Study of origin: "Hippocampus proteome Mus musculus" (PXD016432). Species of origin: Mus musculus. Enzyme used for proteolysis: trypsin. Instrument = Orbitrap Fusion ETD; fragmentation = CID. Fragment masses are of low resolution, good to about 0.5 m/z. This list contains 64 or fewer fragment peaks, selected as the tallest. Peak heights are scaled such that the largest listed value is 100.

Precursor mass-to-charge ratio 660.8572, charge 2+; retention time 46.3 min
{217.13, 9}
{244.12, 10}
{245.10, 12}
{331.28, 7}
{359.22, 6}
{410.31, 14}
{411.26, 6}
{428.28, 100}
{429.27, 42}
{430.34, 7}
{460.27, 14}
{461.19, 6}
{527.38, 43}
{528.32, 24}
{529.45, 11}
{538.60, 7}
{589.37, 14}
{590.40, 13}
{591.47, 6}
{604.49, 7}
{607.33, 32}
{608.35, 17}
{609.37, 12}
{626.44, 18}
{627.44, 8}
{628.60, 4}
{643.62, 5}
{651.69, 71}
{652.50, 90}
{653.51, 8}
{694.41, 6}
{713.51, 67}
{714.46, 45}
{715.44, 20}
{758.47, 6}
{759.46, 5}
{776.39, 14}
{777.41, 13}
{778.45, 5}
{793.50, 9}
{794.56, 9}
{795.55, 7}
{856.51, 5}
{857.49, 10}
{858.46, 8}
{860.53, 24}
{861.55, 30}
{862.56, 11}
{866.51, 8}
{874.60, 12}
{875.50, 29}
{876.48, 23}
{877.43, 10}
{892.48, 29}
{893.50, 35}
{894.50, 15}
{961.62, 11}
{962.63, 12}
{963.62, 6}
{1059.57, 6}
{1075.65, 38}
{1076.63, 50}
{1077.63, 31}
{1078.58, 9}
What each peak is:
244.12 → y2
428.28 → y4
527.38 → y5
626.44 → y6
713.51 → y7
860.53 → y8
961.62 → y9
1075.65 → y10
245.10 → b2
359.22 → b3
460.27 → b4
607.33 → b5
694.41 → b6
793.50 → b7
892.48 → b8
1076.63 → b10
410.31 → y4-H2O
589.37 → b5-H2O
776.39 → b7-NH3
874.60 → b8-H2O
875.50 → b8-NH3
1059.57 → b10-NH3
217.13 → a2
651.69 → p-H2O++
627.44 → y6 isotope
1077.63 → b10 isotope
Call: IMNTFSVVPSPK isolated at M+1
How sure: fairly high
Competing matches: TTQNLRM(ox)TIAR - very low
The evidence is split between these peptides.
Modified residues: none
Chemical formula: C60H98N14O17S
Neutral mass: 1319.700 Da (M+1 peak)
Stretches of unproven order: I1-M2, P9-S10, P11-K12